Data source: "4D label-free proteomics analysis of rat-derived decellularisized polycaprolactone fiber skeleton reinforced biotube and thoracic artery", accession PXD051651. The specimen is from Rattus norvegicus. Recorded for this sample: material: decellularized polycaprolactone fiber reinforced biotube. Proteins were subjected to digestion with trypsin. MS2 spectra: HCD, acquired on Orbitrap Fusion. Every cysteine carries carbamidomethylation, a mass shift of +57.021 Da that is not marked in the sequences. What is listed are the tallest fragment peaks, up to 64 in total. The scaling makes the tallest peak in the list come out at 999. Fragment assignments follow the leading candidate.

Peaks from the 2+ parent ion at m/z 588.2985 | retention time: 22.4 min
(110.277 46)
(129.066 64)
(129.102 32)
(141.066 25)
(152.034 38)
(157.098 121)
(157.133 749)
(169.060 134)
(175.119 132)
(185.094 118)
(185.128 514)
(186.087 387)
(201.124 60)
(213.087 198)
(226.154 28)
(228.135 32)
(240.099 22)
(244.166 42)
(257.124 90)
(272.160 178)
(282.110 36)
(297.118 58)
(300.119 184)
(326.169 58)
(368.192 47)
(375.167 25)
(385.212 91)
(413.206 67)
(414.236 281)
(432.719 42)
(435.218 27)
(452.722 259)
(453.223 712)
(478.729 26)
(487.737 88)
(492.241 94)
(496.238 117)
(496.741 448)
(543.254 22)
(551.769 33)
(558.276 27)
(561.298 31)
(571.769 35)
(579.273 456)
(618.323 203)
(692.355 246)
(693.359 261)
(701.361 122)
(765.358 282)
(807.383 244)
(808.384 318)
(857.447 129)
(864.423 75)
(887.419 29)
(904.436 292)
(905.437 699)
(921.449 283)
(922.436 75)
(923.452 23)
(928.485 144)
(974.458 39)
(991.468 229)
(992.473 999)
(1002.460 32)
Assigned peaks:
mz,ion
157.133,a2
185.128,b2
579.273,y5
904.436,y8
452.722,y8^2+
692.355,y6
807.383,y7
991.468,y9
300.119,int. SPD
272.160,b3
175.119,y1
496.238,y9^2+
492.241,y4
326.169,int. PDI
244.166,a3
282.110,int. SPD-18
Suggested sequence: AISPDISTTDR
ID confidence: firm
Modifications: none
Chemical formula: C48H82N14O20
Error: -0.5 ppm
Bond coverage: 7 of 10
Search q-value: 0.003
Source protein: Collagen alpha-2(VI) chain (Col6a2, A6JKC0)